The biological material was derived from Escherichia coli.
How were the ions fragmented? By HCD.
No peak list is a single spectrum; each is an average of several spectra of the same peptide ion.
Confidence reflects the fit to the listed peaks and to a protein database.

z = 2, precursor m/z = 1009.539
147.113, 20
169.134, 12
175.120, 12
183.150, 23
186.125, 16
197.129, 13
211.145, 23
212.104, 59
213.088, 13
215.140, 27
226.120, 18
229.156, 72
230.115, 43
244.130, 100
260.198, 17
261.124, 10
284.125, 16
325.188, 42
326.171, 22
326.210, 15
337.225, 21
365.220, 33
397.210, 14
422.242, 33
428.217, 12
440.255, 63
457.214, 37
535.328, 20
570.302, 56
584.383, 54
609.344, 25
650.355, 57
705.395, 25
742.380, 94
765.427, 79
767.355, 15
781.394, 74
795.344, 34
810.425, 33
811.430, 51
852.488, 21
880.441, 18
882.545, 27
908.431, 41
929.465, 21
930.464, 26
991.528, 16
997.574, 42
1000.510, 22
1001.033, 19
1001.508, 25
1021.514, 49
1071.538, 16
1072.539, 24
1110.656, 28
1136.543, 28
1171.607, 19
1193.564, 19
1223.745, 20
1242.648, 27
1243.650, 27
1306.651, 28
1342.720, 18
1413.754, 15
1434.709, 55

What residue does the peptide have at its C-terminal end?
Lysine, symbol K.

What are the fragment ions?
1434.709 b13
584.383 y5
1021.514 b9
997.574 y9
325.188 internal-PNL
908.431 b8
795.344 b7
1136.543 b10
1110.656 y10
1306.651 b12
882.545 y8
147.113 y1
1223.745 y11
1001.033 precursor-NH3++
1193.564 b11
880.441 a8
260.198 y2
767.355 a7

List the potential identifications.
  Q(pyro)PFSNTHLIN(deam)GIQPNLLK 99%